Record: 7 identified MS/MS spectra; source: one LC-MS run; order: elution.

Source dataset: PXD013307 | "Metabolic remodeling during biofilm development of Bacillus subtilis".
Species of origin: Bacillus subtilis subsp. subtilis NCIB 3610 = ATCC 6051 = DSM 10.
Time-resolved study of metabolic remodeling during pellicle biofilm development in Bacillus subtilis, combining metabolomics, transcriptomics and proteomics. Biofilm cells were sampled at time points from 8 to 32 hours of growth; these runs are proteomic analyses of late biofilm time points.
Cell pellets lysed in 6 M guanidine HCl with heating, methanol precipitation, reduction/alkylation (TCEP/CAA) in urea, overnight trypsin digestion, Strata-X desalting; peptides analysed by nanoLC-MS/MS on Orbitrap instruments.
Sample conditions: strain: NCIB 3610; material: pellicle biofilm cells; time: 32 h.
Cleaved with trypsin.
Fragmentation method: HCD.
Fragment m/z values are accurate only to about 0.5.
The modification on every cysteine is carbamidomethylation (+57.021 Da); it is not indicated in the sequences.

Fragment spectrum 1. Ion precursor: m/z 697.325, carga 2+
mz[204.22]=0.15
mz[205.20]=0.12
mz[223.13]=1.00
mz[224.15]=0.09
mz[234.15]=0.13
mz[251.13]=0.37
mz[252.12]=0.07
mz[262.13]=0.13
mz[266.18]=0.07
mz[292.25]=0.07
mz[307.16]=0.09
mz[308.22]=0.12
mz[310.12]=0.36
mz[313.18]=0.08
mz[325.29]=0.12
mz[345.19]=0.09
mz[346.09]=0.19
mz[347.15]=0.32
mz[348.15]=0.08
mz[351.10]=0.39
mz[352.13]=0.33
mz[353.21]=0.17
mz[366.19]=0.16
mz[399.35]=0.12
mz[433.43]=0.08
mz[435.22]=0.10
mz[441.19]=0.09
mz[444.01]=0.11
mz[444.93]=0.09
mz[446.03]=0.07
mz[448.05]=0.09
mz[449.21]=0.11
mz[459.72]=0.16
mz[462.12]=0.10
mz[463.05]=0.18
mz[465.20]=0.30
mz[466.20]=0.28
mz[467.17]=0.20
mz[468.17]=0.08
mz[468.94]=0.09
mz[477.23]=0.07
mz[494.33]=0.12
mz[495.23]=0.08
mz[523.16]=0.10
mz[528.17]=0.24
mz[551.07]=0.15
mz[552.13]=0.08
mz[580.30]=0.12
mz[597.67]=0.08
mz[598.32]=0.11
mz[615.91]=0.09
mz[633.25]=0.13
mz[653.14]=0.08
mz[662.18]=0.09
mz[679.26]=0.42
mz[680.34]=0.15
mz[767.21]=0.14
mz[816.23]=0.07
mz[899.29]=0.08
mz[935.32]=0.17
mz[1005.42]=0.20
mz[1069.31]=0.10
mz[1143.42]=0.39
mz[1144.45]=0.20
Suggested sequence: HIDEGTNVSMYK
Assignment confidence: firm, 99%
Elemental formula: C59H92N16O21S
Calculated monoisotopic mass: 1392.6344 Da
Taxon: Bacillus subtilis
Fragment assignments:
310.12	y_2
441.19	y_3
528.17	y_4
899.29	y_8
1143.42	y_10
251.13	b_2
366.19	b_3
653.14	b_6
767.21	b_7
292.25	y_2-H2O
477.23	b_4-H2O
935.32	b_9-H2O
223.13	a_2
1144.45	y_10 M+1

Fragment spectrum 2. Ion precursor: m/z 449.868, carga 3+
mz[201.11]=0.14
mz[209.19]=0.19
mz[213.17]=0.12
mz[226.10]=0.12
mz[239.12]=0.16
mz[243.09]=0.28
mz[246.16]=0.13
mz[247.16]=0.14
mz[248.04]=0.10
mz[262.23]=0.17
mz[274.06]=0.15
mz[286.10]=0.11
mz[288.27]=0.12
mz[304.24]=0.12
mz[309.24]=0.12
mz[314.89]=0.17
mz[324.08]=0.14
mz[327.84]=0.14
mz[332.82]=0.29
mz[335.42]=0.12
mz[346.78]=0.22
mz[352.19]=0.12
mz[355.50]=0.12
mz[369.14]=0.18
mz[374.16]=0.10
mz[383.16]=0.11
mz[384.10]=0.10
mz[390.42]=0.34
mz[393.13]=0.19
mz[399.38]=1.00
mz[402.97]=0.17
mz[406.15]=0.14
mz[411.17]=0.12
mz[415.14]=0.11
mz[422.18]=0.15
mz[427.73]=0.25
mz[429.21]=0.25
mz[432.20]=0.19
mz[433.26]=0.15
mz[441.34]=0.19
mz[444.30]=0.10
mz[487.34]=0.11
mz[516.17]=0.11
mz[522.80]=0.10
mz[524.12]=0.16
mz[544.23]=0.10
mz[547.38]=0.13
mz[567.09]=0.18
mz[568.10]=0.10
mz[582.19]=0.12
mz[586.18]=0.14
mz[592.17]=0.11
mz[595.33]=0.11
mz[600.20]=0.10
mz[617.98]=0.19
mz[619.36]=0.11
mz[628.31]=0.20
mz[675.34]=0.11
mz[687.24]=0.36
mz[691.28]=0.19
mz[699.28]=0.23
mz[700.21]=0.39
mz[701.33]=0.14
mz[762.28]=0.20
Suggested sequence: ITHLDDEMMDK
Assignment confidence: good, 90%
Elemental formula: C55H90N14O21S2
Calculated monoisotopic mass: 1346.5846 Da
Taxon: Bacillus subtilis
Fragment assignments:
262.23	y_2
393.13	y_3
524.12	y_4
617.98	y_10^2+
352.19	b_3

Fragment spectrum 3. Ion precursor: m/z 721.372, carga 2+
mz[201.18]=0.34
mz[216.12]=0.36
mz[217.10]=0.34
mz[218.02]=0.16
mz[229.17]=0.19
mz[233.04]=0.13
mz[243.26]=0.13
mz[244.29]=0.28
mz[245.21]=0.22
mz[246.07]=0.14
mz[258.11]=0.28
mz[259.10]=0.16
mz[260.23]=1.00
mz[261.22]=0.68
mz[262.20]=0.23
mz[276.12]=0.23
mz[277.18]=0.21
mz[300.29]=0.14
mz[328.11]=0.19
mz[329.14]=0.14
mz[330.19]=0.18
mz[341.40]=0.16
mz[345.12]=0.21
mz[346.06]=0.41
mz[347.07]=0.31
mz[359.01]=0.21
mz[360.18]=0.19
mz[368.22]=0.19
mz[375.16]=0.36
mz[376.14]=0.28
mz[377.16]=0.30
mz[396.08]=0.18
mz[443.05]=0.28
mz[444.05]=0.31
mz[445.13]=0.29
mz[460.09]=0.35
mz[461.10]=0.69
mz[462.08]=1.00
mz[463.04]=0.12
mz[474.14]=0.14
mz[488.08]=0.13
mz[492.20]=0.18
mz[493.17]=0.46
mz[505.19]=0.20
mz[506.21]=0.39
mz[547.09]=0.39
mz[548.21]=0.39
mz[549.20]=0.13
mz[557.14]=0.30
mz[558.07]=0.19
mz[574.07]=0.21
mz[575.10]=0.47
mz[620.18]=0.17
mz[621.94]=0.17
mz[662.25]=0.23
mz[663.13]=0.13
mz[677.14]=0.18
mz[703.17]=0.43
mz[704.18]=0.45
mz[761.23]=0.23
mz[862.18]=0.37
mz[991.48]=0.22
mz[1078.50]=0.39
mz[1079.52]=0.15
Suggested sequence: SLYSETVNPYIR
Assignment confidence: good, 90%
Elemental formula: C65H100N16O21
Calculated monoisotopic mass: 1440.7249 Da
Taxon: Bacillus subtilis
Fragment assignments:
548.21	y_4
662.25	y_5
761.23	y_6
862.18	y_7
1078.50	y_9
201.18	b_2
346.06	b_3-H2O
991.48	y_8 or b_9
549.20	y_4 M+1
663.13	y_5 M+1
1079.52	y_9 M+1

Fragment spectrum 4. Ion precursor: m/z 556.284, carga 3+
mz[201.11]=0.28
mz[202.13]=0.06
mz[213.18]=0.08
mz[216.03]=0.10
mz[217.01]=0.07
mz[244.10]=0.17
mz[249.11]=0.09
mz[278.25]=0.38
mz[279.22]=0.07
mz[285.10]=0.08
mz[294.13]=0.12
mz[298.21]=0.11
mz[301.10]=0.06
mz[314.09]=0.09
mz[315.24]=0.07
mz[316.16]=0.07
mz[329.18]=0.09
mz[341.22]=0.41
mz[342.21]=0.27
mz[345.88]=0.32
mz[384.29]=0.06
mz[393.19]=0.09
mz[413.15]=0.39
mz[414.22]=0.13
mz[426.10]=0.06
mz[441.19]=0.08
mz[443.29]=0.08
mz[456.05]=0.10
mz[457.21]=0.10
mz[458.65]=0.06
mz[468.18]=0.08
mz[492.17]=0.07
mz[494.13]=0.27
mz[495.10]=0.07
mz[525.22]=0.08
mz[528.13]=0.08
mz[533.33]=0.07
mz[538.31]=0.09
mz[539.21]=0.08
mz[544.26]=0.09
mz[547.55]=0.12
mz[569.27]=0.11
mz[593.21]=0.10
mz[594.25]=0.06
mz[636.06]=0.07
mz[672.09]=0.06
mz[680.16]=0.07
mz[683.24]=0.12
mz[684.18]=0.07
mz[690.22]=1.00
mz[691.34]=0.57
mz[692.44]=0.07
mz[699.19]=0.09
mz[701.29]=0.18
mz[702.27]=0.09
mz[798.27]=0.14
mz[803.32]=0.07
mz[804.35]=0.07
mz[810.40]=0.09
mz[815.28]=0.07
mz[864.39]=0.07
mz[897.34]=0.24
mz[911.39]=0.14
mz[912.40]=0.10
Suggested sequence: SIVTDQGYIPVTDMK
Assignment confidence: firm, 99%
Elemental formula: C73H119N17O25S
Calculated monoisotopic mass: 1665.8284 Da
Taxon: Bacillus subtilis
Fragment assignments:
278.25	y_2
393.19	y_3
494.13	y_4
593.21	y_5
690.22	y_6
345.88	y_6^2+
803.32	y_7
201.11	b_2
701.29	b_7
864.39	b_8
683.24	b_7-H2O
495.10	y_4 M+1
691.34	y_6 M+1
702.27	b_7 M+1

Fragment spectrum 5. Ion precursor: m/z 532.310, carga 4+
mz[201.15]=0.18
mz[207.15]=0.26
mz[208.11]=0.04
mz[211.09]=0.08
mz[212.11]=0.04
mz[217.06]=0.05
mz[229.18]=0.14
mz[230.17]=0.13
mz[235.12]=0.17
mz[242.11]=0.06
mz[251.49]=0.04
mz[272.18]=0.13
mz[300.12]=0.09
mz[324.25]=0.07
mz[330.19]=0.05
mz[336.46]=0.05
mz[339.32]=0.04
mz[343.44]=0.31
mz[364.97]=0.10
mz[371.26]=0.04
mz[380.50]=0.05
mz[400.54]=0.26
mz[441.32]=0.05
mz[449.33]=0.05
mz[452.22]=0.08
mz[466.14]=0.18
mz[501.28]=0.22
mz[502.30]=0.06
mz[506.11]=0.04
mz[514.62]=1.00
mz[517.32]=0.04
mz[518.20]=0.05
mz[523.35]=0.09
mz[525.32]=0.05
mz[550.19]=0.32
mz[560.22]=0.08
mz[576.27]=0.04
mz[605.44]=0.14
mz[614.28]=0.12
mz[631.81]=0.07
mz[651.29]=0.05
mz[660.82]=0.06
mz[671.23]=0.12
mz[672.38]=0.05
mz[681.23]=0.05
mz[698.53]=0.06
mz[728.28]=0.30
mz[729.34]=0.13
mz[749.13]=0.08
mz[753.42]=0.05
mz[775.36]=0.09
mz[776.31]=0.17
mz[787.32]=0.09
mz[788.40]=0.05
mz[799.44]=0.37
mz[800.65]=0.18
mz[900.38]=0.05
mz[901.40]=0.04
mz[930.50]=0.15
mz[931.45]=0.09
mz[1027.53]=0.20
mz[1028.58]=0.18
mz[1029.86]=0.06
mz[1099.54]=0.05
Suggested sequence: FSLTKPIIQAPMAGGITKPR
Assignment confidence: firm, 99%
Elemental formula: C97H164N26O25S
Calculated monoisotopic mass: 2125.2082 Da
Taxon: Bacillus subtilis
Fragment assignments:
272.18	y_2
501.28	y_4
364.97	y_7^2+
799.44	y_8
930.50	y_9
1027.53	y_10
343.44	y_10^3+
775.36	y_15^2+
235.12	b_2
449.33	b_4
787.32	b_7
900.38	b_8
1099.54	b_10
217.06	b_2-H2O
330.19	b_3-H2O
207.15	a_2
514.62	y_10^2+ or b_9^2+
550.19	b_10^2+ or y_11^2+
560.22	y_16^3+ or b_5-NH3
614.28	y_5 or y_12^2+
728.28	b_14^2+ or y_7
502.30	y_4 M+1
788.40	b_7 M+1
931.45	y_9 M+1

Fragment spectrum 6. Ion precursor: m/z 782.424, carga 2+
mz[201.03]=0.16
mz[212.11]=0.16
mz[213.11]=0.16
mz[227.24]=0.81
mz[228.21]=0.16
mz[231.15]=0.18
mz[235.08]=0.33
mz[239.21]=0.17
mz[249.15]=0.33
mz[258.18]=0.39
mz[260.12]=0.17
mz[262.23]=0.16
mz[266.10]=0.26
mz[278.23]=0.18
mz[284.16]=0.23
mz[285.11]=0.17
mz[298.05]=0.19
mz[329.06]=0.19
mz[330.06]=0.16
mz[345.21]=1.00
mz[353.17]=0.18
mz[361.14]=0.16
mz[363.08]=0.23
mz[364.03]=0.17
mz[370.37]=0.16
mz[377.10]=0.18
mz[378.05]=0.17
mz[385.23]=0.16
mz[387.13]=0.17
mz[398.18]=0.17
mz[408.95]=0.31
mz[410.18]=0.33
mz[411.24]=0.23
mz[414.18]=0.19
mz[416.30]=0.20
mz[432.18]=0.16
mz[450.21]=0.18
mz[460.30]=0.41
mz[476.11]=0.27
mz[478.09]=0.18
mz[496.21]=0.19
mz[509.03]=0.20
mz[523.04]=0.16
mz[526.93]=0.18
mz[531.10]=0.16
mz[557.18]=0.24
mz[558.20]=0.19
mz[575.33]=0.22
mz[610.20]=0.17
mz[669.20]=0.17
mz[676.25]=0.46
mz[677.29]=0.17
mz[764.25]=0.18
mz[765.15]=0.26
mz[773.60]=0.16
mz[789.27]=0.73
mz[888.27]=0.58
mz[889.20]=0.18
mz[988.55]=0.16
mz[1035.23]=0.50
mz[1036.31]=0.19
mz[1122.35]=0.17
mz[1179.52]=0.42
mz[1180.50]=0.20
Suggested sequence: LIASGSFVITDDGIR
Assignment confidence: firm, 99%
Elemental formula: C69H114N18O23
Calculated monoisotopic mass: 1562.8304 Da
Taxon: Bacillus subtilis
Fragment assignments:
345.21	y_3
460.30	y_4
575.33	y_5
789.27	y_7
888.27	y_8
1035.23	y_9
1122.35	y_10
1179.52	y_11
227.24	b_2
298.05	b_3
385.23	b_4
557.18	y_5-H2O
414.18	a_5
676.25	y_6 or b_7
773.60	prec-H2O^2+
889.20	y_8 M+1
1036.31	y_9 M+1
1180.50	y_11 M+1

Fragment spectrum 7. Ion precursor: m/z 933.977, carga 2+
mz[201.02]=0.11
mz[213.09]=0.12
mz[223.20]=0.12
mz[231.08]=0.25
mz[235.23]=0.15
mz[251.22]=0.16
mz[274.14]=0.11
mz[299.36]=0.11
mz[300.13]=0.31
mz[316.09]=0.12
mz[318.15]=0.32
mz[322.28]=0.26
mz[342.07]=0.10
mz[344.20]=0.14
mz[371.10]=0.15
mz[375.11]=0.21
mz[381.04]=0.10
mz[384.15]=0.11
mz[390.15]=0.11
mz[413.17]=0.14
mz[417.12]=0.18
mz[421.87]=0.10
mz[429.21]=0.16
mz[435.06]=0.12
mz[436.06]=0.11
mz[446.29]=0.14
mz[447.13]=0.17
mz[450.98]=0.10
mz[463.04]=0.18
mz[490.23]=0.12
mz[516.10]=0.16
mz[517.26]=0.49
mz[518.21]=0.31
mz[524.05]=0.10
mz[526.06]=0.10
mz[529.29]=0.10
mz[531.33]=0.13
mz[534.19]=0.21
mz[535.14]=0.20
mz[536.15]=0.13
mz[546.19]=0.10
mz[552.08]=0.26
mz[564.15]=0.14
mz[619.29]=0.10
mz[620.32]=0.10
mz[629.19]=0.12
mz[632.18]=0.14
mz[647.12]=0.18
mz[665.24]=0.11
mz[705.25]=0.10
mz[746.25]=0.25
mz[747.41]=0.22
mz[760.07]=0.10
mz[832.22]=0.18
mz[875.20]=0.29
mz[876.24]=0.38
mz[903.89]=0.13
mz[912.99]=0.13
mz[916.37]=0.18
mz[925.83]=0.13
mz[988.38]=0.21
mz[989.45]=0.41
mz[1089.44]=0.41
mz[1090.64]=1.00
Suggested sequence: TESYAILTLENDAATVR
Assignment confidence: firm, 99%
Elemental formula: C80H131N21O30
Calculated monoisotopic mass: 1865.9371 Da
Taxon: Bacillus subtilis
Fragment assignments:
274.14	y_2
375.11	y_3
446.29	y_4
517.26	y_5
632.18	y_6
746.25	y_7
875.20	y_8
988.38	y_9
1089.44	y_10
231.08	b_2
318.15	b_3
552.08	b_5
665.24	b_6
300.13	b_3-H2O
463.04	b_4-H2O
534.19	b_5-H2O
647.12	b_6-H2O
524.05	a_5